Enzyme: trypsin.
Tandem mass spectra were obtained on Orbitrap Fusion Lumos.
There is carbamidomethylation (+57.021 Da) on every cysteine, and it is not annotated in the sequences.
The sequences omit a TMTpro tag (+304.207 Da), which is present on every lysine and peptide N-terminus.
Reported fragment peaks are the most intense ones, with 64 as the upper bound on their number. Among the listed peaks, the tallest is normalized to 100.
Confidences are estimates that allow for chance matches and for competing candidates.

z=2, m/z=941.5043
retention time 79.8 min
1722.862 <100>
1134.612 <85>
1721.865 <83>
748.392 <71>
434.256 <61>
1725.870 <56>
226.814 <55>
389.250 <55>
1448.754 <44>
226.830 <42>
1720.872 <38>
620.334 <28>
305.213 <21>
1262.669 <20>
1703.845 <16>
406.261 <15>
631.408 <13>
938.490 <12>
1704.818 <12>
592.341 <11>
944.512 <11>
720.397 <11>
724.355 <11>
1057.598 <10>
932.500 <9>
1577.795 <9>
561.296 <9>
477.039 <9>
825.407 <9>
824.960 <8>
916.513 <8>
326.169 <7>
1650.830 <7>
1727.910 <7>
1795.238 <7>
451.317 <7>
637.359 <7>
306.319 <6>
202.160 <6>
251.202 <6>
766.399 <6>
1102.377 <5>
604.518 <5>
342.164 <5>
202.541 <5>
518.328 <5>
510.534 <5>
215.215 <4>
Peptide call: EWQPVLTYGDLTR [firm, 99%]
Molecular formula: C80[13C]7H133N19[15N]2O25
Calculated mass: 1880.9957 Da
Bond coverage: 8 of 12
Residues the ladder does not order: P4-V5, G9-D10, L11-R13
Peak identities: whole tag = 305.213, y3 = 389.250, a1 = 406.261, b1 = 434.256, y5 = 561.296, a2 = 592.341, b2 = 620.334, a3 = 720.397, y6 = 724.355, b3 = 748.392, y7 = 825.407, a5 = 916.513, p-H2O++ = 932.500, y8 = 938.490, b5 = 944.512, b6 = 1057.598, y10 = 1134.612, y11 = 1262.669, y12 = 1448.754